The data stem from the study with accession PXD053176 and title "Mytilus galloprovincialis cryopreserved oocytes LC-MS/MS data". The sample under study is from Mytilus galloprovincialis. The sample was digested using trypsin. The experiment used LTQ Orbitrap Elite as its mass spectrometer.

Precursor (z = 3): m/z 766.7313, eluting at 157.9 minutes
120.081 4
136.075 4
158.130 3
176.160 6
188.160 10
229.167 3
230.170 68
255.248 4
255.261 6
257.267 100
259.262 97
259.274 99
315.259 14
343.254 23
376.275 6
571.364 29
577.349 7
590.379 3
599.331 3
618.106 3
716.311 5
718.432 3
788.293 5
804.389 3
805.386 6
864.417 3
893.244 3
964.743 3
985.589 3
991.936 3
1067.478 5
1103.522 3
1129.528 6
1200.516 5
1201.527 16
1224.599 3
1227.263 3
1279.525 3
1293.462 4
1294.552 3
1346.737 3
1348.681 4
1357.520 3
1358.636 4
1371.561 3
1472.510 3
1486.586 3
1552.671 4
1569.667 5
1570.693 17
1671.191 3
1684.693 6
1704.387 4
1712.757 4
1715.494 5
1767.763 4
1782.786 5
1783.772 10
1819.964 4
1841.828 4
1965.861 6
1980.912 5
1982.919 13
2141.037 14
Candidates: {"[TMT6plex]-LIDFNNQFDVTYGGSK[TMT6plex] plus a sodium ion in place of a proton (+21.982 Da), site not determined": "40%"}
Precursor neutral mass: 2297.172 Da
Fragment assignments: tag ion = 230.170, b3 = 571.364, b1 = 343.254, a1 = 315.259, y4 = 577.349, y1 = 376.275, b9 = 1358.636, F immonium = 120.081, Y immonium = 136.075, b4 = 718.432, y9 = 1224.599, y13²⁺ = 864.417